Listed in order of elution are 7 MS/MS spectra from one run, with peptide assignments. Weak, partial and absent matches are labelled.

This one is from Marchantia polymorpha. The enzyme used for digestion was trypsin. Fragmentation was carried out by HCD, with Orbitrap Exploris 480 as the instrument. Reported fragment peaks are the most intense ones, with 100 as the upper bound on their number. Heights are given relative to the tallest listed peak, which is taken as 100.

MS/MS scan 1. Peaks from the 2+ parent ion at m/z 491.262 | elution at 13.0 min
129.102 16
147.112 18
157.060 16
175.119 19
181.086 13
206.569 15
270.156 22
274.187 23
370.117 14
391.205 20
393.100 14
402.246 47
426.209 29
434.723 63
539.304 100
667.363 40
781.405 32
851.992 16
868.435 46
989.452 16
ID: LSNQHQVR
Confidence: 99%
Theoretical neutral mass: 980.5152 Da; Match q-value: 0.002; Protein's organism: Marchantia polymorpha; Peptide ends: one end was not made by the enzyme
Ions assigned:
175.119,y1
270.156,y4^2
274.187,y2
391.205,y6^2
402.246,y3
426.209,y7-NH3^2
434.723,y7^2
539.304,y4
667.363,y5
781.405,y6
868.435,y7

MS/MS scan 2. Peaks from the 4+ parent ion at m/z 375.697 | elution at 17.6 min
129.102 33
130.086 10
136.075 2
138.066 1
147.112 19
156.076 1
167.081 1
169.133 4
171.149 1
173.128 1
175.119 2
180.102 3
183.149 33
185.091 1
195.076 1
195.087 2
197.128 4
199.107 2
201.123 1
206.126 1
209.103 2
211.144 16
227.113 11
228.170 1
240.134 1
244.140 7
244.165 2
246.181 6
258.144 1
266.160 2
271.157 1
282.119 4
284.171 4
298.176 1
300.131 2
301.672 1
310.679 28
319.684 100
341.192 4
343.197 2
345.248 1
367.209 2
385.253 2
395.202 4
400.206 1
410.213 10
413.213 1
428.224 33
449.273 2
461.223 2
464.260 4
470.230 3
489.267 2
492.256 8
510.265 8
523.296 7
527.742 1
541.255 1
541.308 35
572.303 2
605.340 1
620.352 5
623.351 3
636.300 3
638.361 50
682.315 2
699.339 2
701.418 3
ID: SRPET(-h2o)EKEDTVVK
Confidence: 15%
Lower-ranked matches: SRPETE(-h2o)KEDTVVK (10%); SRPE(-h2o)TEKEDTVVK (5%)
Ions assigned for the first candidate:
129.102,y1-H2O
130.086,y1-NH3
147.112,y1
173.128,y3^2
227.113,b2-NH3
228.170,y2-H2O
244.140,b2
246.181,y2
341.192,b3
345.248,y3
461.223,b8-H2O^2
470.230,b4
527.742,b9^2
682.315,b6

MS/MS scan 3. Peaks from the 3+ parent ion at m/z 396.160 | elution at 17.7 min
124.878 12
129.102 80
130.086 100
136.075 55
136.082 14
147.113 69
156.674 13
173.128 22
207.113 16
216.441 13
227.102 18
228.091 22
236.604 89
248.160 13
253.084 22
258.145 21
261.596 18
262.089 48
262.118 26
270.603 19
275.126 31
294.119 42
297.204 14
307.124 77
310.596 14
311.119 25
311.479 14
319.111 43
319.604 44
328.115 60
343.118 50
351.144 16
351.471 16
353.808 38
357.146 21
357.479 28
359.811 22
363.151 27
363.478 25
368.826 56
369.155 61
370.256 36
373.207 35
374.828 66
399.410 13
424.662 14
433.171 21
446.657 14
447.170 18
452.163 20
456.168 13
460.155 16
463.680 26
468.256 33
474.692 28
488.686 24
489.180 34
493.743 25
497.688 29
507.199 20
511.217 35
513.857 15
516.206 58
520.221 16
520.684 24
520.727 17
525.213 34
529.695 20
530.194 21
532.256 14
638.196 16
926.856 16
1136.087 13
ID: M(ox)LRDDEPEK with a calcium ion in place of two protons (+37.947 Da); the site is not settled
Confidence: 90%
Ions assigned:
129.102,y1-H2O
130.086,y1-NH3
147.113,y1
258.145,y2-H2O
319.111,y5-H2O^2
319.604,y5-NH3^2
328.115,y5^2
343.118,b5^2
373.207,y3
374.828,prec-CH4SO^3
456.168,b7^2
463.680,y7^2
468.256,b4-CH4SO
511.217,y8-H2O^2
520.221,y8^2
520.684,b8^2
520.727,y8^2 iso1
532.256,b4
638.196,y5-NH3

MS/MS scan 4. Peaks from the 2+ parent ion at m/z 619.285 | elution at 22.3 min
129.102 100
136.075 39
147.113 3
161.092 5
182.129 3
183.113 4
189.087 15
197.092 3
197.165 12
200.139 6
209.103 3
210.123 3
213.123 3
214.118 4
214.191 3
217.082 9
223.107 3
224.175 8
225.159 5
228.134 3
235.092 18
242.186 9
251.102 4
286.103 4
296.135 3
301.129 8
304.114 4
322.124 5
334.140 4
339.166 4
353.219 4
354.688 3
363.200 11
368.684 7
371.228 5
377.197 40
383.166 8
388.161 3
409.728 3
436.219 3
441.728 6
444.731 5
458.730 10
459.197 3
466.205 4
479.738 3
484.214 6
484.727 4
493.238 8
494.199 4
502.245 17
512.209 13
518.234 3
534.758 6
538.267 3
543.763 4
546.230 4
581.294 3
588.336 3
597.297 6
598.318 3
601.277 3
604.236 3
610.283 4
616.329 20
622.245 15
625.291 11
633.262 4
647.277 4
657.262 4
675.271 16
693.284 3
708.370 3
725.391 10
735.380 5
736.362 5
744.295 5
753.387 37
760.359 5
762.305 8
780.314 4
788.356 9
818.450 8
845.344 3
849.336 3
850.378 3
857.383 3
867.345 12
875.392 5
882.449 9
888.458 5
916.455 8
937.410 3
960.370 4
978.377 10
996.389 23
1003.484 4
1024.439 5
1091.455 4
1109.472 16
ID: KLESSAHYSTD
Confidence: 99%
Theoretical neutral mass: 1236.5622 Da; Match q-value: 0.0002; Peptide ends: one end was not made by the enzyme
Ions assigned:
136.075,Y immonium
161.092,internal-ST-CO
189.087,internal-ST
209.103,internal-AH
214.191,a2
217.082,y2-H2O
223.107,internal-YS-CO
224.175,b2-H2O
225.159,b2-NH3
235.092,y2
242.186,b2
251.102,internal-YS
296.135,internal-SAH
301.129,internal-HY
304.114,y3-H2O
322.124,y3
353.219,b3-H2O
368.684,b7-NH3^2
371.228,b3
377.197,b7^2
383.166,internal-SSAH
388.161,internal-HYS
458.730,b8^2
459.197,internal-SAHY
493.238,b9-H2O^2
502.245,b9^2
543.763,b10-H2O^2
546.230,y10-H2O^2
588.336,a6
598.318,b6-H2O
604.236,y5-H2O
610.283,prec-H2O^2
616.329,b6
622.245,y5
675.271,y6-H2O
693.284,y6
725.391,a7
735.380,b7-H2O
736.362,b7-NH3
753.387,b7
762.305,y7-H2O
780.314,y7
849.336,y8-H2O
867.345,y8
888.458,a8
916.455,b8
978.377,y9-H2O
996.389,y9
1003.484,b9
1091.455,y10-H2O
1109.472,y10

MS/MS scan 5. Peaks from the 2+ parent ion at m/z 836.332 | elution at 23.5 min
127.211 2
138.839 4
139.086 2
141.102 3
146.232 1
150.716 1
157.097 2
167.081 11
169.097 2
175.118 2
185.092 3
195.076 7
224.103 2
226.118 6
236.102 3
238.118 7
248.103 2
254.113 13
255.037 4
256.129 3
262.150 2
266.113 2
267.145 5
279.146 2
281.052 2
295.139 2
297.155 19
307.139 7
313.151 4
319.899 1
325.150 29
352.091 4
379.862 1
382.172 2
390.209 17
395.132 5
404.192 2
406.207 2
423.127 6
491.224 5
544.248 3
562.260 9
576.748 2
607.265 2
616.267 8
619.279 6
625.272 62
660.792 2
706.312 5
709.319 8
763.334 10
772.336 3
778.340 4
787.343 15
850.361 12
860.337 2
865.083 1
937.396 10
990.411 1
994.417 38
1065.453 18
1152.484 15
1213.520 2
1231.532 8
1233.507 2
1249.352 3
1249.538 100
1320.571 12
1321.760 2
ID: SS(ph)PAPSAGSSGSGGDGASR
Confidence: 90%
Lower-ranked matches: S(ph)SPAPSAGSSGSGGDGASR (5%)
Theoretical neutral mass: 1670.6533 Da; Protein's organism: Marchantia polymorpha
Ions assigned for the first candidate:
141.102,internal-PA-CO
157.097,internal-PS-CO
167.081,internal-PS-H2O
169.097,internal-PA
175.118,y1
185.092,internal-PS
238.118,internal-APS-H2O
254.113,b3-H3PO4
255.037,b2
256.129,internal-APS
262.150,y2
313.151,internal-PSAG
325.150,b4-H3PO4
352.091,b3
382.172,y9^2
390.209,y4
395.132,a4
423.127,b4
544.248,y6-H2O
562.260,y6
576.748,y14^2
616.267,y15-H2O^2
619.279,y7
625.272,y15^2
660.792,y16^2
706.312,y8
709.319,y17^2
763.334,y9
787.343,prec-H3PO4^2
850.361,y10
937.396,y11
994.417,y12
1065.453,y13
1152.484,y14
1231.532,y15-H2O
1249.538,y15
1320.571,y16

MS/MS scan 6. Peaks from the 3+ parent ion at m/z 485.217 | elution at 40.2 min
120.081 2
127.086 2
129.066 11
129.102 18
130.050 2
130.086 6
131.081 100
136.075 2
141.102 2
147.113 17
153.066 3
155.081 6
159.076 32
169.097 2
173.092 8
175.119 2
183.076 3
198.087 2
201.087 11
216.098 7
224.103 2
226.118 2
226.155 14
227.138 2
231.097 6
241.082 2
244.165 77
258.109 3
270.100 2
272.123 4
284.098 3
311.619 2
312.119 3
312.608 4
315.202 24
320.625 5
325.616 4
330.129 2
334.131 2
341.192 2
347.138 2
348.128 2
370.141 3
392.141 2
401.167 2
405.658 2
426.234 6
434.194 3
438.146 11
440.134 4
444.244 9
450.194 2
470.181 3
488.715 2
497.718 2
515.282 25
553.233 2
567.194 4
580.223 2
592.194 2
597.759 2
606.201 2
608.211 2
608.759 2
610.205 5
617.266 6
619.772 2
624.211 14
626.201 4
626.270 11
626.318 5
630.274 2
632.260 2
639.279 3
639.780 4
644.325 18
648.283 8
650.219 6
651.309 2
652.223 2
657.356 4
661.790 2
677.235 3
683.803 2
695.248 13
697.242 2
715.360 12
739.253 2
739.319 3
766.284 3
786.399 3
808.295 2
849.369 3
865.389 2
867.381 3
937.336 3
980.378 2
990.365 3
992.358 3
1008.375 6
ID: SAGAEETAAEAEAPK with a sodium ion in place of a proton (+21.982 Da) (unlocalised)
Confidence: 90%
Ions assigned:
129.066,internal-AG
129.102,y1-H2O
130.086,y1-NH3
131.081,a2
141.102,internal-AP-CO
147.113,y1
155.081,internal-TA-H2O
159.076,b2
169.097,internal-AP
173.092,internal-TA
183.076,internal-AE-H2O
198.087,b3-H2O
201.087,internal-AE
216.098,b3
226.155,y2-H2O
227.138,y2-NH3
231.097,internal-ET
244.165,y2
272.123,internal-AAE
312.119,internal-EAE-H2O
315.202,y3
330.129,internal-EAE
401.167,internal-AEAE
426.234,y4-H2O
444.244,y4
515.282,y5
619.772,y12^2
626.318,y6-H2O
639.279,y13-H2O^2
639.780,y13-NH3^2
644.325,y6
648.283,y13^2
683.803,y14^2
715.360,y7
786.399,y8

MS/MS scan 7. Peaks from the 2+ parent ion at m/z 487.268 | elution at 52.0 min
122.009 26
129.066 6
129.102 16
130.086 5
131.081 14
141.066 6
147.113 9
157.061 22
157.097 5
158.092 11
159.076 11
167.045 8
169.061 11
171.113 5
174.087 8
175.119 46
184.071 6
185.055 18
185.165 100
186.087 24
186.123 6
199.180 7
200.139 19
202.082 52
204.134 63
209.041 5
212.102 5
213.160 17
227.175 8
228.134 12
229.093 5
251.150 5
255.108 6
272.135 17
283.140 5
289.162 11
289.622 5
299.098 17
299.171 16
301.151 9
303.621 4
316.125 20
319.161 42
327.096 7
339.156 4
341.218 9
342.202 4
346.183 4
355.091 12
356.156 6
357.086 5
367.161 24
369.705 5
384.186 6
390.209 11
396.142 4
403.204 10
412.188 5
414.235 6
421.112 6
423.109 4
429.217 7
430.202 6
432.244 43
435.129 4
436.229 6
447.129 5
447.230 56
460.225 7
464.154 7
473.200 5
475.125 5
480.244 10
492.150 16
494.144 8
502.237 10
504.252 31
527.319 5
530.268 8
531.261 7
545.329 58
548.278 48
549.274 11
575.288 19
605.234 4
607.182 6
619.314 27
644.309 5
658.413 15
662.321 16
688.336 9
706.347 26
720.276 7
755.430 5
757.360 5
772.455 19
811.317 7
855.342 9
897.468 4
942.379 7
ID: SNNILLN(deam)GK
Confidence: 99%
Theoretical neutral mass: 972.5240 Da; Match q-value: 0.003
Ions assigned:
129.102,y1-H2O
130.086,y1-NH3
147.113,y1
174.087,a2
184.071,b2-H2O
185.055,b2-NH3
186.123,y2-H2O
202.082,b2
204.134,y2
299.098,b3-NH3
301.151,y3-H2O
316.125,b3
319.161,y3
341.218,internal-NIL
342.202,internal-LLN(deam)
414.235,y4-H2O
432.244,y4
545.329,y5
658.413,y6
755.430,y7-NH3
772.455,y7